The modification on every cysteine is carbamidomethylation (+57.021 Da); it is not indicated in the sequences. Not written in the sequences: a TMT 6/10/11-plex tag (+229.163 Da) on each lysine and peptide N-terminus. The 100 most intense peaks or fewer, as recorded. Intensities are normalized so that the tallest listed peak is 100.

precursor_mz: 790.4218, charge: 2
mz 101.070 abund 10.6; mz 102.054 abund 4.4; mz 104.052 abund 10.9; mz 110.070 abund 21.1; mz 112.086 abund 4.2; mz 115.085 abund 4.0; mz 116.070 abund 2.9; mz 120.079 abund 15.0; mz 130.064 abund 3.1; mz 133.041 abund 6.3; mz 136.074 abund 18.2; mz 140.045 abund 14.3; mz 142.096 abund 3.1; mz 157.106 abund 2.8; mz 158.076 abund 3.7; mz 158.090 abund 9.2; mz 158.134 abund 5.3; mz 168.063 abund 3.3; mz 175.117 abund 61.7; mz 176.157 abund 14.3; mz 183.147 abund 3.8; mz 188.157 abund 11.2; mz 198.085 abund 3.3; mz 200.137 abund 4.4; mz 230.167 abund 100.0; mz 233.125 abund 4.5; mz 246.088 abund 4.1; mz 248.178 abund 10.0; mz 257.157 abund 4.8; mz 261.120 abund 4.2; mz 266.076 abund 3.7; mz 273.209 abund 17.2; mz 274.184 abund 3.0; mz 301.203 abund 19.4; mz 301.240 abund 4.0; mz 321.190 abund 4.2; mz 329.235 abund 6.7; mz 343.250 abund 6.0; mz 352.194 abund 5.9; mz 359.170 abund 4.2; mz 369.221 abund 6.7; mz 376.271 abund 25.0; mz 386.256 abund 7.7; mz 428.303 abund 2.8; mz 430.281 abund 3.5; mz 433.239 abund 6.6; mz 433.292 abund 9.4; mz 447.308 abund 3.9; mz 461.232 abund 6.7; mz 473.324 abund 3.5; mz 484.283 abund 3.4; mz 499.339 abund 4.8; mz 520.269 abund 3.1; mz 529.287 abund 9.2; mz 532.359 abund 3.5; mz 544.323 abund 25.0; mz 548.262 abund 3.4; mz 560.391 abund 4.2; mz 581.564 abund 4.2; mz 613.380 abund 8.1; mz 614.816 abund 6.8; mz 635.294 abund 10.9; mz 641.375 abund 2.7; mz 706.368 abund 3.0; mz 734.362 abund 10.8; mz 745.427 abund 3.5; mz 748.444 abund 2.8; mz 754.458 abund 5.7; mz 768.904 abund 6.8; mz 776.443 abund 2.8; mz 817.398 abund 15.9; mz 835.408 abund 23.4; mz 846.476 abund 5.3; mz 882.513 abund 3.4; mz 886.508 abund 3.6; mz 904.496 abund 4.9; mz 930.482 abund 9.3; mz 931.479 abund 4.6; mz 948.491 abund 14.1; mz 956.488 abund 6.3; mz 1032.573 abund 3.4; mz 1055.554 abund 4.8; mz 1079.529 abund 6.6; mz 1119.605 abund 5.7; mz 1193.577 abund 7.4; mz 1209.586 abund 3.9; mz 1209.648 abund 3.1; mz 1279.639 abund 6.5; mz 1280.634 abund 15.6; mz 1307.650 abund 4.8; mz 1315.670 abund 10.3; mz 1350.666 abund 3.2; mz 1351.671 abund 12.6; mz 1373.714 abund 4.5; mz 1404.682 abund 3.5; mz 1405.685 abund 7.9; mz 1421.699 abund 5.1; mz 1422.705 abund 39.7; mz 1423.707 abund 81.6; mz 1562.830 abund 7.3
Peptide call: ACSSVTLMNLVR
Chance of being right: 99%
Modifications: only the fixed ones; Elemental formula: C63[13C]4H119N18[15N]O20S2; Calculated mass: 1578.8425 Da; Precursor mass error: -8.5 ppm; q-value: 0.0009; Protein: Uncharacterized protein (NEMVEDRAFT_v1g246312, A7SN52); Order taken from the database: none
Peak identities:
* 104.052 = imm. M
* 112.086 = imm. R-NH3
* 133.041 = imm. C(cam)
* 157.106 = y1-H2O
* 158.090 = y1-NH3
* 175.117 = y1
* 230.167 = tag ion
* 257.157 = y2-NH3
* 273.209 = a1
* 274.184 = y2
* 301.203 = b1
* 359.170 = internal LMN
* 433.239 = a2
* 461.232 = b2
* 484.283 = y4-NH3
* 520.269 = a3
* 548.262 = b3
* 635.294 = b4
* 706.368 = a5
* 734.362 = b5
* 745.427 = y6
* 817.398 = b6-H2O
* 835.408 = b6
* 846.476 = y7
* 930.482 = b7-H2O
* 931.479 = b7-H2O isotope
* 948.491 = b7
* 1032.573 = y9
* 1079.529 = b8
* 1119.605 = y10
* 1193.577 = b9
* 1279.639 = y11

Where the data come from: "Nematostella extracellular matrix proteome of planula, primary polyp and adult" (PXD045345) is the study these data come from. The sample was sourced from Nematostella vectensis. Experimental condition: material: decellularized mesoglea (extracellular matrix). Proteolysis: trypsin. MS/MS acquired on Q Exactive.